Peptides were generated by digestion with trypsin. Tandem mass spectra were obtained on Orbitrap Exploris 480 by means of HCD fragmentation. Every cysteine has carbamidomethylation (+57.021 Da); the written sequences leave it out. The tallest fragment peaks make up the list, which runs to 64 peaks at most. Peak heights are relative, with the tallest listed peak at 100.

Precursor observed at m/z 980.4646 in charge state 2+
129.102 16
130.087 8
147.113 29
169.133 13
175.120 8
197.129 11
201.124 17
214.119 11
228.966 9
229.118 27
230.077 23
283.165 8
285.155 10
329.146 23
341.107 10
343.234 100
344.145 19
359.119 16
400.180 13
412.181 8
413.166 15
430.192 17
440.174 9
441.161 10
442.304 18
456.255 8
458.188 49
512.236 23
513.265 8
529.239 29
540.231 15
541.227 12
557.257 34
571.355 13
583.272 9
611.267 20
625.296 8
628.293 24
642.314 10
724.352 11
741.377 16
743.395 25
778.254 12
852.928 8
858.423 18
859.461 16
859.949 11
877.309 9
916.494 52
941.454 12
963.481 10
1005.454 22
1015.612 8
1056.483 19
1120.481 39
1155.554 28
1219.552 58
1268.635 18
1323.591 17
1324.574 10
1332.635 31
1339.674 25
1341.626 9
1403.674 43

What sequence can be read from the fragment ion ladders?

The precursor m/z of 980.4646 at charge 2+ translates to a neutral mass of 1958.915 Da.

y series | from C-terminus | start H2O + H+ (19.018):
y1 147.113: +128.095 = K
y3 343.234: +196.121 = a gap (could be P + V, in either order)
y4 442.304: +99.070 = V
y 743.395: +301.091 = a gap (could be D + W, in either order)
y 858.423: +115.028 = a gap consistent with D
y 1005.454: +147.031 = M(+15.99)
y 1120.481: +115.027 = D
y 1219.552: +99.071 = V
y 1332.635: +113.083 = L/I
y 1403.674: +71.039 = A
From: last y ion; to: whole peptide (MH+); difference: 556.25 = residues not identified by this step

b ladder (N-terminus first), start = proton (1.007):
b2 229.118: +228.111 = a gap (could be D + L/I, or E + V, or M + P, in either order)
b3 344.145: +115.027 = D
b4 458.188: +114.043 = N
b5 557.257: +99.069 = V
b6 628.293: +71.036 = A
b7 741.377: +113.084 = L/I

These steps get as far as [228.111 Da]DNVALVDM(ox)[115.028 Da][301.091 Da]V[196.121 Da]K, leaving the gaps open. L is written for L/I.

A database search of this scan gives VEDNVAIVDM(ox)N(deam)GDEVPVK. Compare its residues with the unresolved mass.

228.111 = VE (calculated 228.111)
115.028 = N(deam) (calculated 115.027)
301.091 = GDE (calculated 301.091)
196.121 = PV (calculated 196.121)
Calculated mass 1958.914 Da; observed 1958.915 Da.

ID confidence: 0.99
Interpreted peaks: y1-H2O 129.10, y1-NH3 130.09, y1 147.11, VP-CO internal 169.13, VP internal 197.13, a2 201.12, NV internal 214.12, b2 229.12, DN internal 230.08, NVA internal 285.16, DNV internal 329.15, EDN-H2O internal 341.11, y3 343.23, b3 344.15, EDN internal 359.12, DNVA internal 400.18, a4 430.19, b4-H2O 440.17, b4-NH3 441.16, y4 442.30, b4 458.19, b5-NH3 540.23, b5 557.26, b6-NH3 611.27, b6 628.29, b7-NH3 724.35, b7 741.38, y7 743.40, y8 858.42, y9-CH4SO 941.45, y9 1005.45, y10-CH4SO 1056.48, y10 1120.48, y11-CH4SO 1155.55, y11 1219.55, y12-CH4SO 1268.64, y12 1332.64, y13-CH4SO 1339.67, y13 1403.67